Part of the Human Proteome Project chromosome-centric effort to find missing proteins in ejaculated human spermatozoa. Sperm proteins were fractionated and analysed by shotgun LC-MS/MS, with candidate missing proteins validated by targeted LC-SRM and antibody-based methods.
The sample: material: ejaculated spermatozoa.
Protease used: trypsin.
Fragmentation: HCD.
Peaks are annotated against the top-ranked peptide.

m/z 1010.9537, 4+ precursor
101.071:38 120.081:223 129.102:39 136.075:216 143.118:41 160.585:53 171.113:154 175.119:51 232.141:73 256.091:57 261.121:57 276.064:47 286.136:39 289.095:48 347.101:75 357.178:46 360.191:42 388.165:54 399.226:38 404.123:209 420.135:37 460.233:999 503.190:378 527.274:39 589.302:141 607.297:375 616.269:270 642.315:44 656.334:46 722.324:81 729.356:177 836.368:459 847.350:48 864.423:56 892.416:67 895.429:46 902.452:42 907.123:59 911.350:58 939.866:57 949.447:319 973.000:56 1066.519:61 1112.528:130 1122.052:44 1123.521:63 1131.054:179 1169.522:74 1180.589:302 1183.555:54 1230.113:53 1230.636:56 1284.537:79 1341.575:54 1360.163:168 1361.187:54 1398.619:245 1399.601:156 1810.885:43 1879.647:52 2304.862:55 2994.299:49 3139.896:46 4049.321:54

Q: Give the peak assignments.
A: 175.119 (y1), 232.141 (y2), 460.233 (y4), 607.297 (y5), 722.324 (y6), 836.368 (y7), 949.447 (y8), 1112.528 (y9), 1169.522 (y10), 1341.575 (y12), 1398.619 (y13), 276.064 (b2), 347.101 (b3), 404.123 (b4), 503.190 (b5), 616.269 (b6), 729.356 (b7), 892.416 (b8), 864.423 (a8), 143.118 (int VA-CO), 171.113 (int VA), 286.136 (int LDG), 289.095 (int QC(cam)), 357.178 (int ALDG), 388.165 (int C(cam)AGV), 101.071 (Imm-Q), 120.081 (Imm-F), 136.075 (Imm-Y)

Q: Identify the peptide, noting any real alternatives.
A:
* DC(cam)AGVILYSAEC(cam)ATQVALDGIQC(cam)FGGN(deam)GYINDFPMGR (prob. 98%)

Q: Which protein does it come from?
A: Isovaleryl-CoA dehydrogenase, mitochondrial (IVD, P26440), residues 359 to 395.